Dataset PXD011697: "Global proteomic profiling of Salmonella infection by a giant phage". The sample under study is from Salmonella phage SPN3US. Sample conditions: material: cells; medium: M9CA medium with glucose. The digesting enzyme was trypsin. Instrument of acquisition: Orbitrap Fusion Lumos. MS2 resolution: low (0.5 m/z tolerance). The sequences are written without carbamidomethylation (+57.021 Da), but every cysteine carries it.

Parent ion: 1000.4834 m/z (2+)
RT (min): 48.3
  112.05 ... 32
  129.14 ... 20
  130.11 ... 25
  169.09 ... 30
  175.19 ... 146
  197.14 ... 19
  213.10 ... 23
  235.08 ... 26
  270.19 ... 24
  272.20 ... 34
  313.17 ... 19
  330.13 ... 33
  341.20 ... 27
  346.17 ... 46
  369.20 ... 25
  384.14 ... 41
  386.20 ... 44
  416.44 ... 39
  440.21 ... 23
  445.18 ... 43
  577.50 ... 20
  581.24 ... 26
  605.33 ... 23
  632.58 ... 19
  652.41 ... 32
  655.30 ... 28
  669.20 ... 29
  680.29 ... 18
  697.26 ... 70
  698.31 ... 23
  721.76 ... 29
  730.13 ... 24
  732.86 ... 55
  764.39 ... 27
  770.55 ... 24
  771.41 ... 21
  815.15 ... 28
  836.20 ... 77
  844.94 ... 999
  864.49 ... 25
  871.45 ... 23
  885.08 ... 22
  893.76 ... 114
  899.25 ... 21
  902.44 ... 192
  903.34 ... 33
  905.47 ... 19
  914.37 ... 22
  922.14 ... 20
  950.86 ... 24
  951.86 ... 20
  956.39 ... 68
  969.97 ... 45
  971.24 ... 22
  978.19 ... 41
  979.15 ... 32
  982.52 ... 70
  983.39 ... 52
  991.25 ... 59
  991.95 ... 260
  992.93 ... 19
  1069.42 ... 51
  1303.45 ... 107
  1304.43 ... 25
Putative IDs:
#1 VPDGATRPHLGYMCVGNR (confidence 0.99)
PTMs: only the fixed ones; Bond coverage: 13 of 17; Organism: Salmonella phage; Order taken from the database: T6-R7, P8-H9, Y12-M13, G16-N17
Peak annotations:
844.94  y_15^2+
902.44  y_16^2+
175.19  y_1
893.76  y_16-H2O^2+ or y_16-NH3^2+
1303.45  y_11
697.26  b_7
956.39  y_8
1069.42  y_9
346.17  y_3
445.18  y_4
652.41  y_11^2+
169.09  a_2
341.20  a_4
1304.43  y_11 iso1
369.20  b_4
950.86  y_17^2+
440.21  b_5
605.33  y_5
698.31  b_7 iso1
914.37  b_9-NH3
899.25  y_7
197.14  b_2
680.29  b_7-NH3